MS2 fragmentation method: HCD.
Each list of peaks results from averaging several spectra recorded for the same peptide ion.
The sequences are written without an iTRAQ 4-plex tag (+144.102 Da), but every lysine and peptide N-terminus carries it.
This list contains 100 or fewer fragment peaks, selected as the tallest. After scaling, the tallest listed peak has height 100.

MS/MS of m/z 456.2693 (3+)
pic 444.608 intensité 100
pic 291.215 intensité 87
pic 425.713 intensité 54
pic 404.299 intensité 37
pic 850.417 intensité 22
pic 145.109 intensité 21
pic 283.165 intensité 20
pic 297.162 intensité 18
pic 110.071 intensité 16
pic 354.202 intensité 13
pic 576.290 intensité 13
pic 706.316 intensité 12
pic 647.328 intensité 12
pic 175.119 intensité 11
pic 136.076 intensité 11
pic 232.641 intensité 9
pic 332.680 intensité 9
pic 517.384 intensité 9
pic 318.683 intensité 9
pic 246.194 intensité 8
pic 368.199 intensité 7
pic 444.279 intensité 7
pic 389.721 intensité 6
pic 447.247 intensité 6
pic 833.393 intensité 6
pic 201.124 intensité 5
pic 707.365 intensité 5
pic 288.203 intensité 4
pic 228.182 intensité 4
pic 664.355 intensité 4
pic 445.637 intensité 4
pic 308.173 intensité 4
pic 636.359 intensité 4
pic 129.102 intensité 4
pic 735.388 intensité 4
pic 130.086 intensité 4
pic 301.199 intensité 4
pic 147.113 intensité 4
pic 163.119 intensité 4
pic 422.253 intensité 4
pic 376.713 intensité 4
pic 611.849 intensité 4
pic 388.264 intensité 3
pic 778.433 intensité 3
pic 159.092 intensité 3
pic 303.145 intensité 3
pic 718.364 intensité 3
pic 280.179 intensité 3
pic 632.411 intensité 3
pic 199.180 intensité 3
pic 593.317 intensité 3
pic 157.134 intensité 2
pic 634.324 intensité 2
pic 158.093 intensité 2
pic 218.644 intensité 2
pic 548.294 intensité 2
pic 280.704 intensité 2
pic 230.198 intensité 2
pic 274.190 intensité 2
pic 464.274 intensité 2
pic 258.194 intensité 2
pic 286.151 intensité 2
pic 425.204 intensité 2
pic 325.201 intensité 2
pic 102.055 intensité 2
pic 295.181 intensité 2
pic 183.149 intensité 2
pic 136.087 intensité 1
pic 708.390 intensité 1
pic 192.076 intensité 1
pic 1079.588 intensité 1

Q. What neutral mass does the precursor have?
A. The expression (m/z − 1.00728) × 3 evaluates to 1365.786 Da.

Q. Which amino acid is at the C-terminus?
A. Lysine [K].

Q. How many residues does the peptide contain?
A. 9 residues in total.

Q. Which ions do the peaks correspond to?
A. y1 291.215, y2 404.299, y3 517.384, y4 632.411, b1 308.173, b2 464.274, b2++ 232.641, b3 593.317, b3++ 297.162, b4 664.355, b4++ 332.680, b5 735.388, b5++ 368.199, b6 850.417, b6++ 425.713, y1-NH3 274.190, b2-NH3 447.247, b3-NH3 576.290, b4-NH3 647.328, b5-NH3 718.364, b6-NH3 833.393, a1 280.179, a4 636.359, RE internal 286.151, imm(E) 102.055, imm(Y) 136.076, whole tag 145.109

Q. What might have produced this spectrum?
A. YREAADLIK [99%]